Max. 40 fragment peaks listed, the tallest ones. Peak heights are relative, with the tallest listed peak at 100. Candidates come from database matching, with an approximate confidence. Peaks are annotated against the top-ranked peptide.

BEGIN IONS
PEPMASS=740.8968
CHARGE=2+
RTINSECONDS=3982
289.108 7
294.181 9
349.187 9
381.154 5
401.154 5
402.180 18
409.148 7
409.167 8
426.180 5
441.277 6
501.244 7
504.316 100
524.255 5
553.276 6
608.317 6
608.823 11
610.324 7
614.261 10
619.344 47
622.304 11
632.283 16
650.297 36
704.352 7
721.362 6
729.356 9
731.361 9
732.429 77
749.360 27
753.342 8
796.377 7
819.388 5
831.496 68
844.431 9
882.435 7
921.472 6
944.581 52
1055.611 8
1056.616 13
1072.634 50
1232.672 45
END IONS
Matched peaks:
  294.181 y2
  504.316 y4
  619.344 y5
  732.429 y6
  831.496 y7
  944.581 y8
  1072.634 y9
  1232.672 y10
  409.148 b3
  650.297 b5
  749.360 b6
  1055.611 y9-NH3
  608.317 y10-NH3++
  632.283 b5-H2O
  731.361 b6-H2O
  844.431 b7-H2O
  381.154 a3
  622.304 a5
  402.180 internal-C(cam)QL
Putative IDs:
  TFC(cam)QLVLDPIFK (0.99)
Mass error: -0.4 ppm
Bond coverage: 8 of 11
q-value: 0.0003
Neutral mass: 1479.779 Da

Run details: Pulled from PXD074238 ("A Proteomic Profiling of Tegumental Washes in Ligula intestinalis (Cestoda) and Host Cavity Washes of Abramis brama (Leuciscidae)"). For digestion, trypsin was used. Data were collected on timsTOF Pro.